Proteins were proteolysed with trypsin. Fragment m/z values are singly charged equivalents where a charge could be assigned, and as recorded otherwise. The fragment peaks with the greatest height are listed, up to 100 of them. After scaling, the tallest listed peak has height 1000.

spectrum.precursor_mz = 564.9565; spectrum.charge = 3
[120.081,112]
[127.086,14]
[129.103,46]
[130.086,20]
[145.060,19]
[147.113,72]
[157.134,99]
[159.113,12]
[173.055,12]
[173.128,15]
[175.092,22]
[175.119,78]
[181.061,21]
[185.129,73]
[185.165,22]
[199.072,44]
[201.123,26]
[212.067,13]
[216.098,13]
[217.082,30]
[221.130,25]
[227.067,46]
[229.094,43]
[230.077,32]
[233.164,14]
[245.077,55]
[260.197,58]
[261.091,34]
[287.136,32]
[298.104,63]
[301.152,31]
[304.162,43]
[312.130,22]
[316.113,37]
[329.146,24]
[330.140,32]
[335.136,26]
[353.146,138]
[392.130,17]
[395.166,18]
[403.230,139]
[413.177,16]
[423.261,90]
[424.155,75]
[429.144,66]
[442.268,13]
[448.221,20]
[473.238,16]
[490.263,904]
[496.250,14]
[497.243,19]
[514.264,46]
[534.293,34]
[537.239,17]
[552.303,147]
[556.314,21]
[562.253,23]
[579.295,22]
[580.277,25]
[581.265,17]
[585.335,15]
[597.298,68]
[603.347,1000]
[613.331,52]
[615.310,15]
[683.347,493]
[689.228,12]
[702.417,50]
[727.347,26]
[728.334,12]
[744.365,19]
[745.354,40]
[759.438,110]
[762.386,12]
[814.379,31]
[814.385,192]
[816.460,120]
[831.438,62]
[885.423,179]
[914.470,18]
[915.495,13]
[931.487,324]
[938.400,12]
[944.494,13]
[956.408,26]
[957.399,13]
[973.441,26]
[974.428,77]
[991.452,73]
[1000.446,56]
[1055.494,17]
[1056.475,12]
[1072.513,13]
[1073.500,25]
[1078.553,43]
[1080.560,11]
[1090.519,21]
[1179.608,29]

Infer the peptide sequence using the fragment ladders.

Precursor record: m/z 564.9565 | charge 3+ | neutral mass 1691.848 Da.

y series, C-terminal end first, starting from the mass of water plus a proton (19.018):
y1 175.119: +156.101 = R
y2 304.162: +129.043 = E
y3 403.230: +99.068 = V
y4 490.263: +87.033 = S
y5 603.347: +113.084 = L/I
y6 702.417: +99.070 = V
y7 759.438: +57.021 = G
y8 816.460: +57.022 = G
y9 931.487: +115.027 = a gap consistent with D
y10 1078.553: +147.066 = F
y11 1179.608: +101.055 = T
Gap between the last y ion and the whole peptide (MH+): 513.25 = residues left unassigned

b ladder from the N-terminus, baseline proton = 1.007:
b2 185.129: +184.122 = a gap that could be A + L/I
b ion 514.264: +329.135 = residues left unassigned
b ion 615.310: +101.046 = T
b ion 762.386: +147.076 = F
b ion 991.452: +229.066 = a gap that could be D + N
b ion 1090.519: +99.067 = V

Putting the steps together: [gap 184.122][gap 329.135]TF[gap 115.027]GGVLSVER. This is not a full sequence. L = Leu or Ile.

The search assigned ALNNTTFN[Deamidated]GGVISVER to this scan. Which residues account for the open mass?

184.122 Da is AL, whose residues add up to 184.121.
329.135 Da is NNT, whose residues add up to 329.134.
115.027 Da is N[Deamidated], whose residues add up to 115.027.
Whole peptide: calculated 1691.848 Da, measured 1691.848.

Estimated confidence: 99%
Annotation: 120.081 (F immonium) | 145.060 (int N[Deamidated]G-CO) | 157.134 (a2) | 173.055 (int N[Deamidated]G) | 173.128 (int IS-CO) | 175.119 (y1) | 185.129 (b2) | 201.123 (int IS) | 216.098 (int NT) | 229.094 (int NN) | 230.077 (int N[Deamidated]GG) | 287.136 (y2-NH3) | 304.162 (y2) | 312.130 (int NNT-H2O) | 329.146 (int N[Deamidated]GGV) | 330.140 (int NNT) | 403.230 (y3) | 473.238 (y4-NH3) | 490.263 (y4) | 496.250 (b5-H2O) | 514.264 (b5) | 585.335 (y5-H2O) | 597.298 (b6-H2O) | 603.347 (y5) | 615.310 (b6) | 702.417 (y6) | 744.365 (b7-H2O) | 745.354 (b7-NH3) | 759.438 (y7) | 762.386 (b7) | 816.460 (y8) | 931.487 (y9) | 973.441 (b10-H2O) | 974.428 (b10-NH3) | 991.452 (b10) | 1072.513 (b11-H2O) | 1073.500 (b11-NH3) | 1078.553 (y10) | 1090.519 (b11) | 1179.608 (y11)